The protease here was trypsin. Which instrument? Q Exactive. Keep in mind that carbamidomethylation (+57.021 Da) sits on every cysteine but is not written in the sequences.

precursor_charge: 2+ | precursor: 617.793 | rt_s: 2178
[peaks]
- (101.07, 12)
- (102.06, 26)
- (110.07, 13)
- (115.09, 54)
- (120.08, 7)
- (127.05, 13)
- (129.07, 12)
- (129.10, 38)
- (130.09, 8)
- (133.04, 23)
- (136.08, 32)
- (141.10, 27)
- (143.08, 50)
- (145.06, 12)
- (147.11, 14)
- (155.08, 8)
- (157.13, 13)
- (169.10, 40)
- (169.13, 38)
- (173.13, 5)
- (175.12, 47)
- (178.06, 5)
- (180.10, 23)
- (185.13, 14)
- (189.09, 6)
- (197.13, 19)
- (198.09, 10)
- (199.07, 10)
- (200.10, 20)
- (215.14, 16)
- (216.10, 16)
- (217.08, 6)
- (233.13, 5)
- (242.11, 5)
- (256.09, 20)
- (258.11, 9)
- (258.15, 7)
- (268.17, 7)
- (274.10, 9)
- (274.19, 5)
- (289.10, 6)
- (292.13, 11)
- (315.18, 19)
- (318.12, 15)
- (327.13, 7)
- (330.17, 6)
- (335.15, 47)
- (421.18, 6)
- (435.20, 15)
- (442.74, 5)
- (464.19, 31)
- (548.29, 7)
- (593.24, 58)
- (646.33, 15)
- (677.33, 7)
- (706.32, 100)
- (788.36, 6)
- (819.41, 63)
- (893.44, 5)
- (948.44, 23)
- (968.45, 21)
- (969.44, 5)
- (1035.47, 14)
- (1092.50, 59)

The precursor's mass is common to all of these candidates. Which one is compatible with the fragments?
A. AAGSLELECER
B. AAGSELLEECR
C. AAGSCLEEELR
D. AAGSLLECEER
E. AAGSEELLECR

Answer: B

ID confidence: 99%
What each peak is: 101.07 = AG-CO internal, 102.06 = imm E, 115.09 = a2, 127.05 = GS-H2O internal, 129.07 = AG internal, 133.04 = imm C(cam), 143.08 = b2, 145.06 = GS internal, 175.12 = y1, 189.09 = SE-CO internal, 198.09 = AGS-H2O internal, 199.07 = SE-H2O internal, 200.10 = b3, 216.10 = AGS internal, 217.08 = SE internal, 256.09 = GSE-H2O internal, 274.10 = GSE internal, 318.12 = y2-NH3, 330.17 = SEL internal, 335.15 = y2, 464.19 = y3, 593.24 = y4, 706.32 = y5, 819.41 = y6, 948.44 = y7, 1035.47 = y8, 1092.50 = y9
Likely also present: APVYQELCQK (2+, m/z 618.31): 147.11 = y1, 169.10 = b2, 268.17 = b3, 435.20 = y3, 548.29 = y4, 677.33 = y5, 968.45 = y7